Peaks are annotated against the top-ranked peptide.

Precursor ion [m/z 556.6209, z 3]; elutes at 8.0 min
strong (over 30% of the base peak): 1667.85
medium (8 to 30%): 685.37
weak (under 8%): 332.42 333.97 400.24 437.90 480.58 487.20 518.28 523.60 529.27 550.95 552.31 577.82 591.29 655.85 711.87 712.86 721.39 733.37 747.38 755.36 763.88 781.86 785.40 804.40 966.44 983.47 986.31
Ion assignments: 400.24: y3 +PQR | 685.37: y5 +ER | 655.85: y10++ | 480.58: y11+++ +E | 523.60: y12+++ +E | 487.20: b4 | 983.47: b8 | 747.38: b12++ | 518.28: y8-H2O++ | 966.44: b8-NH3 | 550.95: precursor-NH3+++ | 1667.85: precursor
Suggested sequence: VEEEKPRDERPQR (highly likely)
Monoisotopic mass: 1666.8387 Da
Mass error: +1.3 ppm
Cleavages seen: 7 of 12
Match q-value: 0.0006
Protein: RNA polymerase sigma factor RpoD (rpoD, Q57C32)
Observed mass: 1666.841 Da

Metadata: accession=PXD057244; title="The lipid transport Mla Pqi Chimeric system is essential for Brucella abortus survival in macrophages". This sample is of Brucella abortus origin. Experimental condition: material: cell lysate; extract: Strep-tag affinity pull-down of MpcA (MagStrep XT beads). The sample was digested using trypsin. Spectra from timsTOF Pro.